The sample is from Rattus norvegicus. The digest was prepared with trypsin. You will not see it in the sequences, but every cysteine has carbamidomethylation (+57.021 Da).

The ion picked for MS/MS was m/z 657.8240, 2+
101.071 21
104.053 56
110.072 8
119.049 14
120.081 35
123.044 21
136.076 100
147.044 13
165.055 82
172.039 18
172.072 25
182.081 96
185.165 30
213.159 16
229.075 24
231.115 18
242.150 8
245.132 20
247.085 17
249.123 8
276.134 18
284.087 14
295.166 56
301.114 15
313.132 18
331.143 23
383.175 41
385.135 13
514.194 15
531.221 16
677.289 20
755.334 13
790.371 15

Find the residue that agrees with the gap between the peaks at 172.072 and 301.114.
The residue matching the gap of 129.042 is glutamate (E), residue mass 129.043.

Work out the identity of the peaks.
{"101.07": "imm Q", "104.05": "imm M", "120.08": "imm F", "136.08": "imm Y", "172.07": "b2", "182.08": "y1", "185.17": "internal-VL-CO", "213.16": "internal-VL", "231.12": "internal-MV", "242.15": "internal-QL", "245.13": "internal-LM", "249.12": "internal-TF", "276.13": "internal-FQ", "284.09": "b3-NH3", "295.17": "y2", "301.11": "b3", "385.14": "b4-NH3", "531.22": "b5-H2O", "677.29": "b6", "790.37": "b7"}

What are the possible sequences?
NGETFQLMVLY
Probability correct: 0.99

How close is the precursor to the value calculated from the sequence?
Referenced to the computed m/z of 657.8236, the error is +0.7 ppm.